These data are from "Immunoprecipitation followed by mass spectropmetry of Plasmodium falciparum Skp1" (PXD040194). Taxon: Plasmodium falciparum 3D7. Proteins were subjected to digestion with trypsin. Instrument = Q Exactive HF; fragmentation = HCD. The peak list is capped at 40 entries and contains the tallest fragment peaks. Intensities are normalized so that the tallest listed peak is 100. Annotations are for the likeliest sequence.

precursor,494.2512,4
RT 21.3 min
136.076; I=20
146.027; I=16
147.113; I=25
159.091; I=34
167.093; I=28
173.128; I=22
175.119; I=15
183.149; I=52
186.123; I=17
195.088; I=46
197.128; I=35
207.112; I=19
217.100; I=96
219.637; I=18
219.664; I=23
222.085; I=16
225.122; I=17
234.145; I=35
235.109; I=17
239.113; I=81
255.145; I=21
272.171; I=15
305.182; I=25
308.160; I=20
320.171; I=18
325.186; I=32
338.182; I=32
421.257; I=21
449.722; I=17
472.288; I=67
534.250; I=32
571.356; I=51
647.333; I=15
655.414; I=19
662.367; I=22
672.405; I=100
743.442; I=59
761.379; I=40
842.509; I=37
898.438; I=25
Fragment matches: 147.113 = y1, 234.145 = y2, 305.182 = y3, 534.250 = y5, 647.333 = y6, 761.379 = y7, 898.438 = y8, 449.722 = y8^2, 338.182 = b3, 662.367 = b6, 320.171 = b3-H2O, 173.128 = a2, 325.186 = PIN internal, 159.091 = immonium W
Proposed sequence: VTHPINVEWHNINDASK
Confidence: confident
Competing matches: none found
PTMs: none; Theoretical neutral mass: 1972.9755 Da; Backbone bonds with an ion: 9 of 16; Protein: Heat shock protein 110 (PF3D7_0708800, Q8IC01); Residues: 428-444; Observed mass: 1972.976 Da; Residues whose order the peaks leave open: V1-H3, P4-N6, V7-W9, N13-D14